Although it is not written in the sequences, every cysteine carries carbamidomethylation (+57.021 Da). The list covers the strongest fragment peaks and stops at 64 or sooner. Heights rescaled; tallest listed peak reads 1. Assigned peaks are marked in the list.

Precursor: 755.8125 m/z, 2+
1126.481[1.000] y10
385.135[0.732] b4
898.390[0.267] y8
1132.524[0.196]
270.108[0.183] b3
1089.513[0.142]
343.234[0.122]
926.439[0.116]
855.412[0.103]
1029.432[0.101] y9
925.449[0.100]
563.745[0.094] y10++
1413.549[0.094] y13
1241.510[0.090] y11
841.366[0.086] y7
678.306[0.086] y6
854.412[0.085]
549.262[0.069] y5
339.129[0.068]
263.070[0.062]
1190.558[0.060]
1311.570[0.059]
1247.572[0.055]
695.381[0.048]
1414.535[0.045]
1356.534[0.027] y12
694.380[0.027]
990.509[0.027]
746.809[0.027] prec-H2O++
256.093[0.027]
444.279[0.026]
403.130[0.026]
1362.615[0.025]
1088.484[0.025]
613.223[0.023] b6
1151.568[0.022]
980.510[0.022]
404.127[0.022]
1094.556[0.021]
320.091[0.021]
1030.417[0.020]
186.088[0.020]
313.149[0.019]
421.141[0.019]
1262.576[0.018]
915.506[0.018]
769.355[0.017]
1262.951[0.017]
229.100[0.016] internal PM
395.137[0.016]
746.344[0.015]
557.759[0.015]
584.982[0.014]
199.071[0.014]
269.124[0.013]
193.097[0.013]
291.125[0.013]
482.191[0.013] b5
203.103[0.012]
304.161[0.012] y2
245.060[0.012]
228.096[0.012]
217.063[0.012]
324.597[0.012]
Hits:
- PGDDPMGYESSAER [0.99]
Modifications: none
Theoretical neutral mass: 1509.6042 Da
Intensity explained: 61%
Species: Homo sapiens
Precursor neutral mass: 1509.610 Da

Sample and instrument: Biological source: Homo sapiens. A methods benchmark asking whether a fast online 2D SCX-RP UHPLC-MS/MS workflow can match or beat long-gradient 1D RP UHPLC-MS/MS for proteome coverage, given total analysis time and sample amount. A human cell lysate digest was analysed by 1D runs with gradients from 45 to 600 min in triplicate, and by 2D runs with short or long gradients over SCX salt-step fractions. The technique used to fragment the peptides was HCD.